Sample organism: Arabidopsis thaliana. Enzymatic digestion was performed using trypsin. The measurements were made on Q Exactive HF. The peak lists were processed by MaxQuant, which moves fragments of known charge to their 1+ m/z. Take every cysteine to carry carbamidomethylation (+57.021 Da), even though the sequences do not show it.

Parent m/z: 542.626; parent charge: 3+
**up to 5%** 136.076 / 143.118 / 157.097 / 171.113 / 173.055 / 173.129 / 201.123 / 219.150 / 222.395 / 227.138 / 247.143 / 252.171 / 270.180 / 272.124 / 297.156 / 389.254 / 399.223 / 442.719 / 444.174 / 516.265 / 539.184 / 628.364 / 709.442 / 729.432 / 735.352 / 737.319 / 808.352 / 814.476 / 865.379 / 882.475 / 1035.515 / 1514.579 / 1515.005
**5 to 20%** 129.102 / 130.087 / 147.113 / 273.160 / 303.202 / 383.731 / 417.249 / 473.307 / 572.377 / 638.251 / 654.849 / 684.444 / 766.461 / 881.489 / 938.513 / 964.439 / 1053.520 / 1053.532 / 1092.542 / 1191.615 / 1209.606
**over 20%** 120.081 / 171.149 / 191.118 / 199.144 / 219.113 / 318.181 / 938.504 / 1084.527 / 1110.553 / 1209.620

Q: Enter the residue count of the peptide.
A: Its length is 17 residues.

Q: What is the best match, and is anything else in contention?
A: AFVVVGDGN[Deamidated]GHVGLGVK [0.99]

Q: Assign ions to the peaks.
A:
- 120.081: immonium F
- 129.102: y1-H2O
- 130.087: y1-NH3
- 143.118: internal GL-CO
- 147.113: y1
- 157.097: internal VG
- 171.113: internal GL
- 171.149: internal VV-CO
- 173.055: internal GD
- 191.118: a2
- 199.144: internal VV
- 219.113: b2
- 219.150: internal FV-CO
- 247.143: internal FV
- 270.180: internal VGL
- 272.124: internal VGD
- 303.202: y3
- 318.181: b3
- 383.731: y8++
- 389.254: a4
- 417.249: b4
- 473.307: y5
- 572.377: y6
- 654.849: y14++
- 709.442: y7
- 766.461: y8
- 881.489: y9
- 938.504: y10
- 1035.515: y11-H2O
- 1053.532: y11
- 1092.542: y12-H2O
- 1110.553: y12
- 1191.615: y13-H2O
- 1209.620: y13

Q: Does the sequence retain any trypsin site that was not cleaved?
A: The peptide contains none.

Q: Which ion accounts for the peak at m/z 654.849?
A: m/z 654.849 = y14++; the last 14 residues (VVGDGNGHVGLGVK), charge 2+.

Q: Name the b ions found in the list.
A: b2, b3 and b4.